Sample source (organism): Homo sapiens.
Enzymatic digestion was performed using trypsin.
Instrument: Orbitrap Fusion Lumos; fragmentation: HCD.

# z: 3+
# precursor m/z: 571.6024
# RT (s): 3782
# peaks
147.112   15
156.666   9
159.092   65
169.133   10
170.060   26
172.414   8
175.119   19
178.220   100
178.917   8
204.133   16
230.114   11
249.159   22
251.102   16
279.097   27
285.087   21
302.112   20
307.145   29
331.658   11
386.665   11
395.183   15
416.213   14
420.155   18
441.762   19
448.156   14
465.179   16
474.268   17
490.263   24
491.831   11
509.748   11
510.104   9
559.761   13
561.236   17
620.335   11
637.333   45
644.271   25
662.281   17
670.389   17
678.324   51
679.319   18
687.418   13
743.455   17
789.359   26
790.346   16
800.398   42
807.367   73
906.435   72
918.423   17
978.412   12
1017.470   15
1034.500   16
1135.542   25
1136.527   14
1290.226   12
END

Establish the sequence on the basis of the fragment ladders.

The precursor is at m/z 571.6024, its charge is 3+, and its neutral mass is 1711.785 Da.

For the y series, read from the C-terminus and start from water plus a proton (19.018):
y1 147.112: +128.094 = K
y2 307.145: +160.033 = C(+57.02)
y ion 678.324: +371.179 = a gap, left open
y ion 1034.500: +356.176 = a gap, left open
y ion 1135.542: +101.042 = T
From the last y ion to the whole peptide (MH+): 577.25 = a gap, left open

The b series goes from the N-terminus, and its starting value is a proton (1.007):
b2 302.112: +301.105 = perhaps D + W (order unknown)
b3 465.179: +163.067 = Y
b5 679.319: +214.140 = perhaps L/I + T (order unknown)
b6 807.367: +128.048 = Q
b7 906.435: +99.068 = V

Joining the ladders at b 465.179 and y 1135.542: 113.08 = L/I
Joining the ladders at b 906.435 and y 678.324: 129.04 = E

Sequence with mass gaps: [301.105 Da]YLTQVE[371.179 Da]C[Carbamidomethyl]K. Mass does not tell L from I, so L stands for either.

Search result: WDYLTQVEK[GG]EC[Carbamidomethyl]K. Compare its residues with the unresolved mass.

301.105: WD, 301.106 by calculation
371.179: K[GG]E, 371.180 by calculation
Its calculated mass is 1711.788 Da, and the precursor gives 1711.785.

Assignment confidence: almost certain
Marked peaks:
147.112	y1+
159.092	Imm-W
230.114	int TQ
251.102	int DY-CO
279.097	int DY
302.112	b2+
307.145	y2+
395.183	y5-H2O++
465.179	b3+
559.761	y8-NH3++
678.324	y4+
679.319	b5+
789.359	b6-H2O+
790.346	b6-NH3+
807.367	b6+
906.435	b7+
1017.470	b8-H2O+
1034.500	y7+
1135.542	y8+